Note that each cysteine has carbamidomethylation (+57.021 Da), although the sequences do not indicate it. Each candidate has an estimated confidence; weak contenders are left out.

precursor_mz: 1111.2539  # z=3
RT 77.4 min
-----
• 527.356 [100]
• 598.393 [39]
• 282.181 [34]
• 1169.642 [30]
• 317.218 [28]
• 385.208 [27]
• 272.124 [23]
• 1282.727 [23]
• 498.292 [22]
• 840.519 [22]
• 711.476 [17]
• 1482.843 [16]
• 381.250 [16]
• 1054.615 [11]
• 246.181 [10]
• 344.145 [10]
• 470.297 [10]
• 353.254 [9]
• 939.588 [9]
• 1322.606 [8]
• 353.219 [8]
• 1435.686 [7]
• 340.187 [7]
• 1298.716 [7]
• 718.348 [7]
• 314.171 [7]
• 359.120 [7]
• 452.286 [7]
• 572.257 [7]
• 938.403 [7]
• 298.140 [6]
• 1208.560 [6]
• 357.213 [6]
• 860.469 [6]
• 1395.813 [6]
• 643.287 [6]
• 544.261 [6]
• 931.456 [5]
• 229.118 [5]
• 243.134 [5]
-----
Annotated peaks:
| m/z | ion |
|---|---|
| 246.181 | y(2) |
| 317.218 | y(3) |
| 527.356 | y(5) |
| 598.393 | y(6) |
| 711.476 | y(7) |
| 840.519 | y(8) |
| 939.588 | y(9) |
| 470.297 | y(9)(2+) |
| 1054.615 | y(10) |
| 1169.642 | y(11) |
| 1282.727 | y(12) |
| 1395.813 | y(13) |
| 1482.843 | y(14) |
| 272.124 | b(3) |
| 385.208 | b(4) |
| 498.292 | b(5) |
| 931.456 | b(9) |
| 1208.560 | b(12) |
| 1322.606 | b(13) |
| 1435.686 | b(14) |
| 357.213 | a(4) |
| 229.118 | ID internal |
| 243.134 | EL internal |
| 282.181 | LAP internal |
| 314.171 | AEL internal |
| 344.145 | LDD internal |
| 353.219 | APIA internal |
| 381.250 | PIAV internal |
Peptide: AAELLGTM[+15.9949]QGGYNIDSLVSLLDDVELAPIAVK
Probability correct: 0.99
Modifications: oxidation on M8; Theoretical neutral mass: 3330.7269 Da; Intensity explained: 86%; Bond coverage: 19 of 31; Protein's organism: Aliivibrio salmonicida; Order not shown by the fragments: A1-E3, G6-Q9, G10-Y12, D15-V18, P28-I29, V31-K32

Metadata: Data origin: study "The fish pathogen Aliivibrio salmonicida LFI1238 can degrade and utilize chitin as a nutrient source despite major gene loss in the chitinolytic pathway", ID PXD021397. The sample was sourced from Aliivibrio salmonicida LFI1238. The sample: strain: LFI1238; medium: minimal medium with 1% beta-chitin as sole carbon source; time: mid-exponential phase. For digestion, trypsin was used. The spectra come from Q Exactive, and fragmentation was by HCD.